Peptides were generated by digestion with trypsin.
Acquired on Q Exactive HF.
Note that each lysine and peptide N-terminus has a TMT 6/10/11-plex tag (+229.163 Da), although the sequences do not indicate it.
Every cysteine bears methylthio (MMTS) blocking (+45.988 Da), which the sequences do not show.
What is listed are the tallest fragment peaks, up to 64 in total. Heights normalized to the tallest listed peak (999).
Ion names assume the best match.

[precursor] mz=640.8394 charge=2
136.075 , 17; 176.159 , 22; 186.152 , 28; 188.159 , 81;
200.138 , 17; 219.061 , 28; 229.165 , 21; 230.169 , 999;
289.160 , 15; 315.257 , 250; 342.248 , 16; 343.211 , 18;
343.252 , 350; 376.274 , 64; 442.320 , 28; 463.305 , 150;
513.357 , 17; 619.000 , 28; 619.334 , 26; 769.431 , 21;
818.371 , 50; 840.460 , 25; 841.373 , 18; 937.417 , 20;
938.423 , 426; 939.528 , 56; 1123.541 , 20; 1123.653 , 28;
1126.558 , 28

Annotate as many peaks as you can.
y1: 376.274
y2: 463.305
y5: 841.373
y6: 938.423
b1: 343.252
b5: 818.371
a1: 315.257
cleaved tag: 230.169

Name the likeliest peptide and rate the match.
IPCNDSK
Estimated probability: 0.95
Probable second peptide in the scan: IVAYTEK/2 at m/z 641.39, with b2 442.320, b3 513.357, y4 769.431, y5 840.460, y6 939.528